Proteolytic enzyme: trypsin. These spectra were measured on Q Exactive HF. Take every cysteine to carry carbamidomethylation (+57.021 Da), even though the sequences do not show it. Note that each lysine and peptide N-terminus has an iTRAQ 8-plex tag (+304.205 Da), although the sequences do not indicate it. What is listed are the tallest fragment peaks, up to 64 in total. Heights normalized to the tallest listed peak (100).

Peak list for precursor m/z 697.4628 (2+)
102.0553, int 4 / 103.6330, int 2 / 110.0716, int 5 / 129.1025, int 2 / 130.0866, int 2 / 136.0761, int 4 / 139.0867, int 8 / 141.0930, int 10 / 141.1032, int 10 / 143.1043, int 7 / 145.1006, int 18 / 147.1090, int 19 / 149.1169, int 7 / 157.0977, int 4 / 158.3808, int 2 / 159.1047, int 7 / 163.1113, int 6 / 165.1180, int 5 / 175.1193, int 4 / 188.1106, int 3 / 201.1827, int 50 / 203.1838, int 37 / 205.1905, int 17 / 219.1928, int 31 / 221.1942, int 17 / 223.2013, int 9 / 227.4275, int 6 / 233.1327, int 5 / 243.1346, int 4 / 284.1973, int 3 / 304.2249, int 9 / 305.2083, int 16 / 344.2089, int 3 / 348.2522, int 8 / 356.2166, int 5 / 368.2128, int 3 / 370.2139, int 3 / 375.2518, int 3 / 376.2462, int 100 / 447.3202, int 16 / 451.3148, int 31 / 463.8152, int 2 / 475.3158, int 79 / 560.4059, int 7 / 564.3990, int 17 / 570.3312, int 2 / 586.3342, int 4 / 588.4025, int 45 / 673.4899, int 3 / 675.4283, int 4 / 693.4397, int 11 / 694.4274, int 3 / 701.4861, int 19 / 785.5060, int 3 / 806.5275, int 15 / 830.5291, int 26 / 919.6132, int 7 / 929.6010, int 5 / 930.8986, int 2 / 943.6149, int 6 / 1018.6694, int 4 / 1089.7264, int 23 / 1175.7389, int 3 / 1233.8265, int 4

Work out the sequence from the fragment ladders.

The precursor is at m/z 697.4628, its charge is 2+, and its neutral mass is 1392.911 Da.

For the y series, read from the C-terminus and start from water plus a proton (19.018):
y1 451.3148: +432.2970 = K(+304.21)
y2 564.3990: +113.0842 = L/I
y3 693.4397: +129.0407 = E
y4 806.5275: +113.0878 = L/I
y5 919.6132: +113.0857 = L/I
y6 1018.6694: +99.0562 = V
MH+ exceeds the last y ion by 375.25, corresponding to A with the terminal +304.21

Reading the b ions from the N-terminus, with a proton (1.007) as the start:
b1 376.2462: +375.2389 = A with the terminal +304.21
b2 475.3158: +99.0696 = V
b3 588.4025: +113.0867 = L/I
b4 701.4861: +113.0836 = L/I
b5 830.5291: +129.0430 = E
b6 943.6149: +113.0858 = L/I
End of the b ladder to MH+ - H2O: 432.29 = K(+304.21)

Record: peptide AVILELK, matched; mass 1392.917 Da, calculated. Telling L from I takes more than these masses.

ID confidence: 99%
Peak labels:
- 102.0553: Imm-E
- 243.1346: internal LE
- 348.2522: a1
- 356.2166: internal ILE
- 376.2462: b1
- 447.3202: a2
- 451.3148: y1
- 475.3158: b2
- 560.4059: a3
- 564.3990: y2
- 588.4025: b3
- 673.4899: a4
- 675.4283: y3-H2O
- 693.4397: y3
- 701.4861: b4
- 806.5275: y4
- 830.5291: b5
- 919.6132: y5
- 943.6149: b6
- 1018.6694: y6